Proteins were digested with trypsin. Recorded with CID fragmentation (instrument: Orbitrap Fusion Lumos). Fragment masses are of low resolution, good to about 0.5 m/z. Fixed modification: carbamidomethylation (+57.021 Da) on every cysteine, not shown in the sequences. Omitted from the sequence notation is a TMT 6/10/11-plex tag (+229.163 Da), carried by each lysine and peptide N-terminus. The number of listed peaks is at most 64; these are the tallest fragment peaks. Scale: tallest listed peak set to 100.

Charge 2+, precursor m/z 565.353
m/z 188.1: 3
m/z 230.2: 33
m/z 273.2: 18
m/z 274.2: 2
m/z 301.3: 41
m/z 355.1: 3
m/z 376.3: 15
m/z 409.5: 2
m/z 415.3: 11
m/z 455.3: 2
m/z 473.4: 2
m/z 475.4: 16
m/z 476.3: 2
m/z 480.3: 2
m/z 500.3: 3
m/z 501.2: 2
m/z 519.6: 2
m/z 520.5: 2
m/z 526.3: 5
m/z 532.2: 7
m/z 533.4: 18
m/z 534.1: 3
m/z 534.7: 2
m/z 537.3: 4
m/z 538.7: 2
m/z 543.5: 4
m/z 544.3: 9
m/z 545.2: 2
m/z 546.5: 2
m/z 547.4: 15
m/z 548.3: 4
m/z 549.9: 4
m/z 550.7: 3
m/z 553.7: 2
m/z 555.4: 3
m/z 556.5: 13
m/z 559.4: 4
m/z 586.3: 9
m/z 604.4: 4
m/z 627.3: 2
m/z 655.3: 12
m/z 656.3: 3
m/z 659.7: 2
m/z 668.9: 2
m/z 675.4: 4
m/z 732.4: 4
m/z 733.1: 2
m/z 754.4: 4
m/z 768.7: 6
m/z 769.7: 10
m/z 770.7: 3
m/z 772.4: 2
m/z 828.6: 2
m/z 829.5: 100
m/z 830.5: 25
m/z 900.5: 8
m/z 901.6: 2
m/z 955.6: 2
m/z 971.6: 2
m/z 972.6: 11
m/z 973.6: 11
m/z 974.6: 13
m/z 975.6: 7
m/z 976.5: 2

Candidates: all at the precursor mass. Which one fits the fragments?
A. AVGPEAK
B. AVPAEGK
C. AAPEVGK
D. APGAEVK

D, that is, APGAEVK. How many b and y ions match? 5 for A, 5 for B, 6 for C and 12 for D.

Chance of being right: 99%
Interpreted peaks: y6 at 829.5, b1 at 301.3, y6+i at 830.5, a1 at 273.2, y2 at 475.4, y1 at 376.3, prec-H2O²⁺ at 556.5, b5 at 655.3, y6²⁺ at 415.3, y3-H2O at 586.3, b4 at 526.3, y3 at 604.4, y5 at 732.4, b6 at 754.4, y4 at 675.4, b5+i at 656.3, y2+i at 476.3, b3 at 455.3